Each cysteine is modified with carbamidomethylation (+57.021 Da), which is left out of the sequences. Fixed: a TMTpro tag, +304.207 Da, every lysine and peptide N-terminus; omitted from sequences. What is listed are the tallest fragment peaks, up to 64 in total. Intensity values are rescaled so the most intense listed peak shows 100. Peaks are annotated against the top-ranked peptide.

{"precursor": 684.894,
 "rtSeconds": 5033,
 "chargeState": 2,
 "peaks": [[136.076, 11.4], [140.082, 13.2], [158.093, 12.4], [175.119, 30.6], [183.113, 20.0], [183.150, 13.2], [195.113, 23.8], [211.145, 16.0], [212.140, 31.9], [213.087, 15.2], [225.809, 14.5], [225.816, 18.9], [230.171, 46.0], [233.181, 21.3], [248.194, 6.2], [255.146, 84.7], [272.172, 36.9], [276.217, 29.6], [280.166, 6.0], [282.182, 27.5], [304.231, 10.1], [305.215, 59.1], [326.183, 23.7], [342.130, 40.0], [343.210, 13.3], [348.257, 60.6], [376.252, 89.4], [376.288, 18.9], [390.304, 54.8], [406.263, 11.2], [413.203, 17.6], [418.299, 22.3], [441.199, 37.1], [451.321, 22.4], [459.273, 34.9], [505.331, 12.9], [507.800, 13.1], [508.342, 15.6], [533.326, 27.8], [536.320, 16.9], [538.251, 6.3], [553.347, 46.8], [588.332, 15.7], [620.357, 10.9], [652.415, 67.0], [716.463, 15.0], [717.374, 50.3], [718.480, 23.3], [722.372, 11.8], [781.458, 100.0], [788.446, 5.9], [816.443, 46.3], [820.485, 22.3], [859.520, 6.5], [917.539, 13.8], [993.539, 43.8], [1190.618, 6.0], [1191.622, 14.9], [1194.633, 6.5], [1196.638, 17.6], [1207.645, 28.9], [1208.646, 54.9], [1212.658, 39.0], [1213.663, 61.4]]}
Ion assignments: 175.119 (y(1) +R), 272.172 (y(2) +P), 343.210 (y(3) +A), 553.347 (y(5) +PL), 652.415 (y(6) +V), 781.458 (y(7) +E), 993.539 (y(9) +PD), 376.252 (b(1) +A), 588.332 (b(3) +PD), 717.374 (b(4) +E), 816.443 (b(5) +V), 158.093 (y(1)-NH3), 255.146 (y(2)-NH3), 326.183 (y(3)-NH3), 536.320 (y(5)-NH3), 348.257 (a(1)), 788.446 (a(5)), 183.150 (PL-CO internal), 211.145 (PL internal), 213.087 (PD internal), 282.182 (PLA internal), 342.130 (PDE internal), 441.199 (PDEV internal), 538.251 (PDEVP internal), 305.215 (whole tag)
Potential peptides:
#1 APDEVPLAPR (firm)
Calculated mass: 1367.7734 Da | Explained intensity: 53% | Order not shown by the fragments: P2-D3, P6-L7

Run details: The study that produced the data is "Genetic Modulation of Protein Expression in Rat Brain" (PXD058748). The sample was taken from Rattus norvegicus. Experimental condition: material: whole brain. Protease: trypsin. Fragment spectra were generated by HCD and measured on Orbitrap Fusion.